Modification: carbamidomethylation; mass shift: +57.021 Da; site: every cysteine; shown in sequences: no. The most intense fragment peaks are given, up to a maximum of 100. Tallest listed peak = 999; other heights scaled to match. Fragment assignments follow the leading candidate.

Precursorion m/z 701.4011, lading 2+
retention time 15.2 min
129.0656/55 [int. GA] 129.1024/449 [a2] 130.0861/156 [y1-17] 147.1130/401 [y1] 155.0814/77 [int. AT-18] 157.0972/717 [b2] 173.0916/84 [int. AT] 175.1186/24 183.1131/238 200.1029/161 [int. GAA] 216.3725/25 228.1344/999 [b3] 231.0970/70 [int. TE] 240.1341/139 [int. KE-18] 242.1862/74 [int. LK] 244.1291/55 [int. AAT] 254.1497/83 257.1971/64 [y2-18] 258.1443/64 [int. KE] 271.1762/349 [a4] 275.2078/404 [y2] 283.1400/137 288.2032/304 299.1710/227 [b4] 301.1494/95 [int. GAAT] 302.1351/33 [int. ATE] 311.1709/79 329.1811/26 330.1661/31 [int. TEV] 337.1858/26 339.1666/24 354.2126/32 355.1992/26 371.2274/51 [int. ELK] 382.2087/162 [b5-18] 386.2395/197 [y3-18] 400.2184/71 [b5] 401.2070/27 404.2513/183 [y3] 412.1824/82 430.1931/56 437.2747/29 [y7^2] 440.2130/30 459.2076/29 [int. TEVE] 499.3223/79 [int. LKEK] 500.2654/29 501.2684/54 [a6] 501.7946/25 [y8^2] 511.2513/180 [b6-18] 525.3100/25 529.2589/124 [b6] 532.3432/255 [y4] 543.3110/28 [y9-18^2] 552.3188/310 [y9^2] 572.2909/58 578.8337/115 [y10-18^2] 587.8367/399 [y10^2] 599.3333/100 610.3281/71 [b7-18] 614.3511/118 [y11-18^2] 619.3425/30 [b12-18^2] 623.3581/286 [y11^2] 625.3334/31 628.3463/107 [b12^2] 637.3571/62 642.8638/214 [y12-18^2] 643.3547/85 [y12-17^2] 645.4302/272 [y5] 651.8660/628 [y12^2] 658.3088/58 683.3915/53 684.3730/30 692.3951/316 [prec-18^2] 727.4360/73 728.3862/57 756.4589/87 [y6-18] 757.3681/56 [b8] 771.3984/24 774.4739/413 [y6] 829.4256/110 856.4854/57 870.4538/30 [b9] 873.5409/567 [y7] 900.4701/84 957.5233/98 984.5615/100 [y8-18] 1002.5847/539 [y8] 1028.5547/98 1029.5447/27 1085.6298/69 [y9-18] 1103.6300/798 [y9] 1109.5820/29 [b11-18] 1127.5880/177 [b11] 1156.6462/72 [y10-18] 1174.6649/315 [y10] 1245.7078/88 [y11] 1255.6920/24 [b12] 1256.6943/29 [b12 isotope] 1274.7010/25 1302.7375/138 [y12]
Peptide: VGAATEVELKEKK, 99%
Elemental formula: C61H108N16O21 | Calculated monoisotopic mass: 1400.7875 Da | Precursor error: +0.1 ppm | Intensity explained: 85% | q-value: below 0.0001 | Observed mass: 1400.788 Da | Order not shown by the fragments: none

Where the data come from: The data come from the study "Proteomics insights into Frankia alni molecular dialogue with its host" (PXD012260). This one is from Frankia alni ACN14a. Recorded for this sample: strain: ACN14a. Protein digestion was performed with trypsin. Acquired on Q Exactive.